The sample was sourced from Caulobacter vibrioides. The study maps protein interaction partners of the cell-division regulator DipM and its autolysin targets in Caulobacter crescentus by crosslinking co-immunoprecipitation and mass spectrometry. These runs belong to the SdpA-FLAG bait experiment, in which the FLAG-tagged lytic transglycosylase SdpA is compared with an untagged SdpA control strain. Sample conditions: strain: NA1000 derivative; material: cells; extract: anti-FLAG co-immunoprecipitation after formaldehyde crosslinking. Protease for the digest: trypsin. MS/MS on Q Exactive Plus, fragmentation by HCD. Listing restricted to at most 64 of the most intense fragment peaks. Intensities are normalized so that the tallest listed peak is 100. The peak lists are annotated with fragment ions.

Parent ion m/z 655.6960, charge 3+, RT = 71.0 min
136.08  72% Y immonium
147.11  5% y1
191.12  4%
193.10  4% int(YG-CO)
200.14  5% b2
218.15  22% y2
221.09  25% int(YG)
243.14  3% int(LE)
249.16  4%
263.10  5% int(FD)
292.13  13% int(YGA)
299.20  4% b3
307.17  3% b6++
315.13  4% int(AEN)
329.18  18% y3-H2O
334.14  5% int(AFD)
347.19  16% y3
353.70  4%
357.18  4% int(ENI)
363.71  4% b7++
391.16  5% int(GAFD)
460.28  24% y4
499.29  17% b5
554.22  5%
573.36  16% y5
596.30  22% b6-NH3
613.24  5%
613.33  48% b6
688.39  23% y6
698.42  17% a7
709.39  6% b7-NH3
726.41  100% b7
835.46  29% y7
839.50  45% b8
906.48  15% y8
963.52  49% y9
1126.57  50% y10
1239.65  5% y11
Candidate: KAVAENIIYGAFDILEAK, probability 0.99
Modifications: none
Elemental formula: C91H145N21O27
Calculated mass: 1964.0619 Da
Matched intensity: 97%
Cleavages seen: 15 of 17
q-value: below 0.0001
Observed mass: 1964.066 Da
Order not fixed by the main ion series: K1-A2, A4-E5